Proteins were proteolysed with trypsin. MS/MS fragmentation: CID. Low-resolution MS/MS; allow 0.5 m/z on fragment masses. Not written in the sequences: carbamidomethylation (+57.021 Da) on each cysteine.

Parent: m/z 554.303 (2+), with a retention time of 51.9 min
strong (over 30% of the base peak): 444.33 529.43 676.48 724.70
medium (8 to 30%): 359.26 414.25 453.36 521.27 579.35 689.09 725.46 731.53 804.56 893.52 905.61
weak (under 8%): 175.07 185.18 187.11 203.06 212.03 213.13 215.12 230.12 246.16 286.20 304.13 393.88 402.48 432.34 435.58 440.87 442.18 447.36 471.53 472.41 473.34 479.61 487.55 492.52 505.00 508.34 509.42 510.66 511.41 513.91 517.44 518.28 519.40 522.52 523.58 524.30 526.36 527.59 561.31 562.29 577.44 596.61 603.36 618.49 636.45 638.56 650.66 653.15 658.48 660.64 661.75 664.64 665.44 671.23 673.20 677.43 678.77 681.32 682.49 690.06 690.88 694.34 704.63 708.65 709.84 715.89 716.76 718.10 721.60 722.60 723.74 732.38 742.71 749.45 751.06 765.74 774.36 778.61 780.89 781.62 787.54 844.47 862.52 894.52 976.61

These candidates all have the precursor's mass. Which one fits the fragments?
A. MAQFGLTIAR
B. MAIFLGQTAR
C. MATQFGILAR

C, that is, MATQFGILAR.

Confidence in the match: confident, 99%
Assigned peaks:
b2-H2O: 185.18
b2: 203.06
y2: 246.16
b3-H2O: 286.20
b3: 304.13
y3: 359.26
b4-H2O: 414.25
b4: 432.34
y8-H2O(2+): 444.33
y8(2+): 453.36
y4: 472.41
y4 13C: 473.34
y5: 529.43
b5-H2O: 561.31
b5: 579.35
b6: 636.45
y6: 676.48
y6 13C: 677.43
b7-H2O: 731.53
b7: 749.45
y7-NH3: 787.54
y7: 804.56
b8-H2O: 844.47
b8: 862.52
y8: 905.61
y9: 976.61